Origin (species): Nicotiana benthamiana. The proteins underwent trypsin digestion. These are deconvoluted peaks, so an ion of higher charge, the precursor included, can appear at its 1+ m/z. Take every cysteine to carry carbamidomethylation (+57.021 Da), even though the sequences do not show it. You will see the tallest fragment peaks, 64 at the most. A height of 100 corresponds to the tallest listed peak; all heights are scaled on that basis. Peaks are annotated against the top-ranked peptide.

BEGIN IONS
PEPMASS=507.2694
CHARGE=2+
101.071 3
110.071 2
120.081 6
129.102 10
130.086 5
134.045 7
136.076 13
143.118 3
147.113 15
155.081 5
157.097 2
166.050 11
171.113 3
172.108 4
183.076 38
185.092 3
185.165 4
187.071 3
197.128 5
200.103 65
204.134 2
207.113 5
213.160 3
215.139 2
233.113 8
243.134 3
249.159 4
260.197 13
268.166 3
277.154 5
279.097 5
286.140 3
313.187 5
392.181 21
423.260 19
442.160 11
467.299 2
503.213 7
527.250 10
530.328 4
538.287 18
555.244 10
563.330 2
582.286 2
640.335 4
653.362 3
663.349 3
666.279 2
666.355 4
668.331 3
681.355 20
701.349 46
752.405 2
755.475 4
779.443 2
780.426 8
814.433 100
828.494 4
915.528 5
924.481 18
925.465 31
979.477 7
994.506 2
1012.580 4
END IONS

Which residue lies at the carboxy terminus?
That is lysine (K).

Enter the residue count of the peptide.
8 residues in total.

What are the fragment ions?
101.071: immonium Q; 129.102: y1-18; 130.086: y1-17; 136.076: immonium Y; 147.113: y1; 172.108: a2; 183.076: b2-17; 200.103: b2; 249.159: internal-LY-28; 260.197: y2; 277.154: internal-LY; 279.097: internal-YD; 313.187: b3; 392.181: internal-LYD; 423.260: y3; 442.160: internal-YDY; 538.287: y4; 555.244: internal-LYDY; 701.349: y5; 814.433: y6; 924.481: y7-18; 925.465: y7-17

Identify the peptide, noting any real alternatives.
- AQLYDYLK [very strong]